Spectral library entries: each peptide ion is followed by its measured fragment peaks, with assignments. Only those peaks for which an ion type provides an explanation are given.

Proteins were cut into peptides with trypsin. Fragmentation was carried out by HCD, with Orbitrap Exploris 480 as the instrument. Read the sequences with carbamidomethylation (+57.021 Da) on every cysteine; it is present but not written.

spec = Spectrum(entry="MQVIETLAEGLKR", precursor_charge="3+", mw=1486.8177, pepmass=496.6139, m_z=[101.071,102.055,104.053,175.120,200.140,243.080,260.106,359.176,473.315,508.790,565.330,602.371,614.868,673.404,685.331,786.482,798.419,887.526,1016.567], i=[14,17,100,28,19,22,59,15,17,13,30,26,19,49,13,21,13,24,64], annotation=["immonium Q","immonium E","immonium M","y1","y3-NH3(2+)","b2-NH3","b2","b3","y4","y9(2+)","y10(2+)","y5","y11(2+)","y6","b6-NH3","y7","b7-NH3","y8","y9"])
Estimated probability: 99%

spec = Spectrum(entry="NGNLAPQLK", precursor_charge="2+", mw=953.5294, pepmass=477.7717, m_z=[101.071,129.102,130.086,144.076,147.113,169.097,172.071,226.118,260.197,269.087,285.155,286.114,339.204,399.194,453.209,469.259,485.307,556.346,669.428,783.478,823.468,840.496], i=[6,30,6,13,19,5,35,19,11,13,5,23,14,6,5,5,100,56,30,11,5,9], annotation=["immonium Q","y1-H2O","y1-NH3","a2","y1","int. AP","b2","int. PQ","y2","b3-NH3","int. GNL","b3","int. PQL","b4","b5-NH3","prec-NH3(2+)","y4","y5","y6","y7","y8-NH3","y8"])
Estimated probability: 99%